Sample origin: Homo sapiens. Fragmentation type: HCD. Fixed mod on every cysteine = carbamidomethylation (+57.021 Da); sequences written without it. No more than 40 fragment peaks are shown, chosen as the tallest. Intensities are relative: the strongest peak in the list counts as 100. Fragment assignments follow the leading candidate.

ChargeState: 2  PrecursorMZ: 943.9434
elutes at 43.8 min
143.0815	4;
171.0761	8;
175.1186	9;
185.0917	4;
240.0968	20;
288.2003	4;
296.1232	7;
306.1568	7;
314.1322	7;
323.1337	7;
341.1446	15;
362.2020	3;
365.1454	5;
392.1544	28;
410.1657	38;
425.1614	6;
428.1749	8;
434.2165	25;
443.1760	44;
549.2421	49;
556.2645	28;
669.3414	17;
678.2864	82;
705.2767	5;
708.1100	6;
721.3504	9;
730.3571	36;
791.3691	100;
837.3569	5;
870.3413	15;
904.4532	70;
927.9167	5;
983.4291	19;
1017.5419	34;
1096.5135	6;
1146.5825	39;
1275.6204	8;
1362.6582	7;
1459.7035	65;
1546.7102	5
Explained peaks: y1 +R 175.1186; y2 +M 306.1568; y3 +Q 434.2165; y4 +D 549.2421; y5 +E 678.2864; y6 +L 791.3691; y7 +L 904.4532; y8 +L 1017.5419; y9 +E 1146.5825; y10 +E 1275.6204; y11 +S 1362.6582; y12 +P 1459.7035; y12++ 730.3571; b2 +[-17.0265]-QQ 240.0968; b3 +T 341.1446; b4 +S 428.1749; b8 870.3413; b9 +L 983.4291; b10 +L 1096.5135; y12-H2O++ 721.3504; b3-H2O 323.1337; b4-H2O 410.1657; internal-SP 185.0917; internal-PSE-H2O 296.1232; internal-PSE 314.1322; internal-PSEE 443.1760; internal-PSEELL 669.3414
Proposed sequence: [-17.0265]-QQTSPSEELLLEDQMR
Assignment confidence: 0.99
Other candidates: nothing close
Mods: cyclisation to pyroglutamate on the N-terminus; Formula: C78H127N21O31S; Matched intensity: 87%; Bond coverage: 14 of 15; Protein match: Mucolipin-3 (MCOLN3, Q8TDD5); Order taken from the database: Q1-Q2